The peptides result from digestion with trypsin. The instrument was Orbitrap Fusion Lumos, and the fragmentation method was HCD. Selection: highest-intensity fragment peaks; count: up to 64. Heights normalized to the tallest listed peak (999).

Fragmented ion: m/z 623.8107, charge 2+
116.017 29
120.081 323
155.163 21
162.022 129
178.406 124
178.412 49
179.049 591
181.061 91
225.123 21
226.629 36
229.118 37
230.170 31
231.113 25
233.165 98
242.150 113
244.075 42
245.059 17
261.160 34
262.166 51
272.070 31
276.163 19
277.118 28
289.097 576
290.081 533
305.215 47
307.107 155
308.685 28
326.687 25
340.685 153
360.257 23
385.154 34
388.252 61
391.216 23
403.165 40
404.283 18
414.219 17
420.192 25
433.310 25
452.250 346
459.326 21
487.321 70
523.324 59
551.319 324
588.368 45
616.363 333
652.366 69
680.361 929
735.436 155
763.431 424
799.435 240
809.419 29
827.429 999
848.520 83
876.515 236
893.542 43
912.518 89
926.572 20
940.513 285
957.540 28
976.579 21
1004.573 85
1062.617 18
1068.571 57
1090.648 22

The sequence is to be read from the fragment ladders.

Precursor (2+) at m/z 623.8107: neutral mass 1245.607 Da.

y series, C-terminal residue first, counted from water plus a proton (19.018):
y1 179.049: +160.031 = C(+57.02)
y2 307.107: +128.058 = Q
y3 420.192: +113.085 = L/I
MH+ exceeds the last y ion by 826.42, corresponding to residues not identified by this step

b series, N-terminal residue first, counted from a proton (1.007):
b1 452.250: +451.243 = M(+15.99) with the terminal +304.21
b2 551.319: +99.069 = V
b3 680.361: +129.042 = E
b4 827.429: +147.068 = F
b5 940.513: +113.084 = L/I
b6 1068.571: +128.058 = Q
From the last b ion to the whole peptide (MH+ - H2O): 160.03 = C(+57.02)

Answer: the peptide is [+304.2071]-M[+15.9949]VEFLQC[+57.0215], with calculated mass 1245.606 Da. The masses do not tell L from I, so that choice is not read from the ladders.

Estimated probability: 0.99
Peak labels:
b4 827.429
b3 680.361
y1 179.049
y2-18 289.097
y2-17 290.081
b4-64 763.431
b1 452.250
b3-64 616.363
b2 551.319
Imm-F 120.081
b5 940.513
a4 799.435
b5-64 876.515
y2 307.107
int LQ 242.150
int FL-28 233.165
a5 912.518
b6-64 1004.573
b2-64 487.321
a3 652.366
a2 523.324
b6 1068.571
tag ion 305.215
y3-17 403.165
int VE 229.118
int FL 261.160
b4-18 809.419
int EF 277.118
y3 420.192